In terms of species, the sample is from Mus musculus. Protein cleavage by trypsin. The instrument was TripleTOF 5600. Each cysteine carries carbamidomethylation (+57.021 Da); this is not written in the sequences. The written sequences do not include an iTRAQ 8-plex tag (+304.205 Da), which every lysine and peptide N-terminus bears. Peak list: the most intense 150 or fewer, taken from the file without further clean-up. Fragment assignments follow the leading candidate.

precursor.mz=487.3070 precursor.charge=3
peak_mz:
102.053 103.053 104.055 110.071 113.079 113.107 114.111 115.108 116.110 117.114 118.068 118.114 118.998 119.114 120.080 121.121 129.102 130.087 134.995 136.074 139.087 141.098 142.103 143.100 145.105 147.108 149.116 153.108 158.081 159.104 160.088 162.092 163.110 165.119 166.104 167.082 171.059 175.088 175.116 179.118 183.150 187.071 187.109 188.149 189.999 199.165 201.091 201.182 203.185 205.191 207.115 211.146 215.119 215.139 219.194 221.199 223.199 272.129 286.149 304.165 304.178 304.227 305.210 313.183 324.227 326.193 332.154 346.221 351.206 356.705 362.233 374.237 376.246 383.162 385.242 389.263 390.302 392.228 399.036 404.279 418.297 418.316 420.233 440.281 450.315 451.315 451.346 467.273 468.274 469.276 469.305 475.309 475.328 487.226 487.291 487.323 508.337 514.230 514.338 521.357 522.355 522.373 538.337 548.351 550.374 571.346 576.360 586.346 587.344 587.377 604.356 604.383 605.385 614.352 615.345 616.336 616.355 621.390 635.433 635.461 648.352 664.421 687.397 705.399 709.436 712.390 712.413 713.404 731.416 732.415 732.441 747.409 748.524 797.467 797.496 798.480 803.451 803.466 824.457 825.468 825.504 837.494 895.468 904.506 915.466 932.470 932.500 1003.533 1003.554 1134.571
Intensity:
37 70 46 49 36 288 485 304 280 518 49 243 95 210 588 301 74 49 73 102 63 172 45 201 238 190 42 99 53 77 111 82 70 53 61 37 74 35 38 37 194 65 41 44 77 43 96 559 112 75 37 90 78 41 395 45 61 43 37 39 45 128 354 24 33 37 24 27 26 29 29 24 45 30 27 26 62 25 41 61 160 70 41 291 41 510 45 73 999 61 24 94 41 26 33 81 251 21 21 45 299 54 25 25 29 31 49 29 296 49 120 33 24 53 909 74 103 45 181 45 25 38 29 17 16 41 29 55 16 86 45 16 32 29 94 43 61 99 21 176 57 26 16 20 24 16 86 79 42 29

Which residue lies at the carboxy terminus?
The residue is lysine (K).

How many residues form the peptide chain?
7 amino acid residues.

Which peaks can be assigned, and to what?
468.274 → b1
615.345 → b2
117.114 → tag reporter
451.315 → y1
114.111 → tag reporter
305.210 → intact tag
115.108 → tag reporter
121.121 → tag reporter
522.355 → y2
587.344 → a2
440.281 → a1
113.107 → tag reporter
116.110 → tag reporter
118.114 → tag reporter
119.114 → tag reporter
635.433 → y3
825.468 → b4
136.074 → imm. Y
469.276 → b1 13C
712.390 → b3
324.227 → internal PLL
748.524 → y4

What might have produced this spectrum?
  YFPLLAK - very high

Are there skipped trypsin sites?
No, none.

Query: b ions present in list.
b1, b2, b3 and b4.

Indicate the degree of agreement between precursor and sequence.
Theory gives m/z 487.3093; the error is then -4.7 ppm.